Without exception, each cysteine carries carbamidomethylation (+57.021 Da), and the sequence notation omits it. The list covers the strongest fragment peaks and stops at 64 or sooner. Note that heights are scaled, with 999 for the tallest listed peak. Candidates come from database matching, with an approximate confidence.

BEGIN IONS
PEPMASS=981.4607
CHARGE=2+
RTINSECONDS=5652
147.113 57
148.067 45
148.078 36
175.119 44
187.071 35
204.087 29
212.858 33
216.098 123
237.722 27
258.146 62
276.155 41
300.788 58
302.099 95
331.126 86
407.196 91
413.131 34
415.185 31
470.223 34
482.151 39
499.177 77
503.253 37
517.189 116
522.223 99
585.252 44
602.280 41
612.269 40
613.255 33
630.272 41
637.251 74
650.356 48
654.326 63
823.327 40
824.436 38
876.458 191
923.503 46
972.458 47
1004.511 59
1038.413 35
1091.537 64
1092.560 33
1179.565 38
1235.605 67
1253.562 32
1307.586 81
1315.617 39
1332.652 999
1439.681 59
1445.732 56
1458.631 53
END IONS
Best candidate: SQDADLPGSSGAPENLTFR
Estimated confidence: firm, 99%
Mods: none; Elemental formula: C82H128N24O32; Monoisotopic mass: 1960.9126 Da; Mass error: -3.0 ppm; Explained intensity: 63%; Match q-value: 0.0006; Precursor neutral mass: 1960.907 Da; Residues the ladder does not order: S1-Q2, A4-D5, G8-S9, G11-A12, P13-E14, N15-F18
Assigned peaks: {"175.119": "y1", "187.071": "internal DA", "216.098": "b2", "302.099": "internal DAD", "331.126": "b3", "415.185": "internal DADL", "499.177": "b5-H2O", "517.189": "b5", "602.280": "a6", "612.269": "b6-H2O", "613.255": "b6-NH3", "630.272": "b6", "650.356": "y5", "876.458": "y7", "972.458": "p-H2O^2", "1004.511": "y9", "1091.537": "y10", "1235.605": "y12", "1315.617": "y13-NH3", "1332.652": "y13", "1445.732": "y14"}

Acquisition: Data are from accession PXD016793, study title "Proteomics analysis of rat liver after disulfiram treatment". Organism(s): Rattus norvegicus. Peptides were produced with trypsin as the protease. The instrument was Q Exactive, and the fragmentation method was HCD.